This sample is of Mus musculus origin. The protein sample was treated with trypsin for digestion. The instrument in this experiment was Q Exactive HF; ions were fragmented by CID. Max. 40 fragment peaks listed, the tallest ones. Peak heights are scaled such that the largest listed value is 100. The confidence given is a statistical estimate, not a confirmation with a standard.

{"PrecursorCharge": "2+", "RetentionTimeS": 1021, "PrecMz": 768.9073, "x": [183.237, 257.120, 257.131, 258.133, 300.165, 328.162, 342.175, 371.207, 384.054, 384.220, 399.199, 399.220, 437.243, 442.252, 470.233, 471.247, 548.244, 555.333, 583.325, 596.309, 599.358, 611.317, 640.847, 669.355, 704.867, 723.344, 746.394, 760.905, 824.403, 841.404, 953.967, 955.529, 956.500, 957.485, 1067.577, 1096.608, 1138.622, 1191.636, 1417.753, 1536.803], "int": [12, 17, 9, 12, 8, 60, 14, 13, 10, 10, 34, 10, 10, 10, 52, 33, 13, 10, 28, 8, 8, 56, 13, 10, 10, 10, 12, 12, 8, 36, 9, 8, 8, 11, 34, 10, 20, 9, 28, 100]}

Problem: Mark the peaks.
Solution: b3+ (257.120); a4+ (300.165); b4+ (328.162); a5+ (371.207); b5+ (399.199); b6+ (470.233); b7+ (583.325); y5+ (611.317); y12++ (640.847); y13++ (669.355); y14++ (704.867); y6-NH3+ (723.344); y7+ (841.404); y9+ (1067.577); y10+ (1138.622); y11-H2O+ (1191.636); p+ (1536.803)

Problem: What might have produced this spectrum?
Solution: (+57.02)-AAGAAAIITEPEHTK
Reliability: 90%